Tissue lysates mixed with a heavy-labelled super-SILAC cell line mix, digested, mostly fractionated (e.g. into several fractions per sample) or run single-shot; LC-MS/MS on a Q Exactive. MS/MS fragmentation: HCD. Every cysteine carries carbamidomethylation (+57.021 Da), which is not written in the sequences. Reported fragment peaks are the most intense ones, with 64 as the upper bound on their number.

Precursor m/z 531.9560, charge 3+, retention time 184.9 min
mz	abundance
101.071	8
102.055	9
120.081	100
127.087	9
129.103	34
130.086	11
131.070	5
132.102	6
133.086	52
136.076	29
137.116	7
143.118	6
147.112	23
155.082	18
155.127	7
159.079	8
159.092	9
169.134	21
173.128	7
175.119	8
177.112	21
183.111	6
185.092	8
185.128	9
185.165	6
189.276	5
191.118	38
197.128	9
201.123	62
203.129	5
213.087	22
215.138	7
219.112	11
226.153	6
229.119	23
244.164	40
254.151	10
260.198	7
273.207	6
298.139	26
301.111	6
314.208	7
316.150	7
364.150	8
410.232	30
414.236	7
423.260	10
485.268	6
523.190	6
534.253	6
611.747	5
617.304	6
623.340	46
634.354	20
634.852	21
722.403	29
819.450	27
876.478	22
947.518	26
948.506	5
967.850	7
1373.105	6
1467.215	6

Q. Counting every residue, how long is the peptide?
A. 15 residues.

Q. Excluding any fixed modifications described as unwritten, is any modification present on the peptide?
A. No, there is none to report.

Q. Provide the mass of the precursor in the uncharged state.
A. The m/z less the proton mass (1.00728), all multiplied by 3, is 1592.846 Da.

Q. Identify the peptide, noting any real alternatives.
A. AFDSLLAGPVAEYLK - 0.99

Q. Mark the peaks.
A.
- immonium E, 102.06
- immonium F, 120.08
- internal GP-CO, 127.09
- y1-H2O, 129.10
- y1-NH3, 130.09
- immonium Y, 136.08
- y1, 147.11
- internal GP, 155.08
- internal PV-CO, 169.13
- internal SL-CO, 173.13
- internal SL-H2O, 183.11
- internal LA, 185.13
- a2, 191.12
- internal PV, 197.13
- internal SL, 201.12
- b2, 219.11
- internal GPV, 254.15
- y2, 260.20
- internal DSL-H2O, 298.14
- internal SLL, 314.21
- internal DSL, 316.15
- internal AEY, 364.15
- y7²⁺, 410.23
- y3, 423.26
- b5, 534.25
- y5, 623.34
- y6, 722.40
- y7, 819.45
- y8, 876.48
- y9, 947.52

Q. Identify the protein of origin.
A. Adenylyl cyclase-associated protein 1 (CAP1, Q01518), residues 46 to 60.

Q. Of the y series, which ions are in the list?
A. y1, y2, y3, y5, y6, y7, y8 and y9.

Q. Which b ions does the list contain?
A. b2 and b5.